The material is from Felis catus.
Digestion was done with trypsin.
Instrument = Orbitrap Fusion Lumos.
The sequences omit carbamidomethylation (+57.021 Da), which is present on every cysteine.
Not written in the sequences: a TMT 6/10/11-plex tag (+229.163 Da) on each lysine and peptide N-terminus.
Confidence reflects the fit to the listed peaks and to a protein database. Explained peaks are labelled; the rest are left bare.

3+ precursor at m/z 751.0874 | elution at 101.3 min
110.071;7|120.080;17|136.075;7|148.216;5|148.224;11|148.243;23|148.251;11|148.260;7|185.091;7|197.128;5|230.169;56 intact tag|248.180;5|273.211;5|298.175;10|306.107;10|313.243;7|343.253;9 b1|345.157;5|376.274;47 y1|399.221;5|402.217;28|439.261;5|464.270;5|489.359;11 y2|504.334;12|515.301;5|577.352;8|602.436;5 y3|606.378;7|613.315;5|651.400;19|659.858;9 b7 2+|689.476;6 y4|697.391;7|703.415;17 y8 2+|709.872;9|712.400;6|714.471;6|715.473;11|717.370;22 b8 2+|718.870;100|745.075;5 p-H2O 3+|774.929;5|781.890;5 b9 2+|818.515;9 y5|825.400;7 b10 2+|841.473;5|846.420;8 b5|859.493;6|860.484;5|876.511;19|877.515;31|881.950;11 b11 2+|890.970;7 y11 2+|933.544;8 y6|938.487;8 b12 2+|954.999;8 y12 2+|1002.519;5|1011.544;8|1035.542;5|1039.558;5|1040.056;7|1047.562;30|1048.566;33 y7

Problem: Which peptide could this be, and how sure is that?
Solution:
#1 LQEMDKDDESLIK | confident

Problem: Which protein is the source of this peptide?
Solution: Rho GDP dissociation inhibitor beta (ARHGDIB, A0ABI7ZW65), residues 73 to 85.

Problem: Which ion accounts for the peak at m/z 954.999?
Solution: Ion y12 2+ is the peak at m/z 954.999: the last 12 residues (QEMDKDDESLIK), charge 2+.

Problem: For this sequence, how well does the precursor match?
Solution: The theoretical m/z is 751.0868, which gives an error of +0.8 ppm.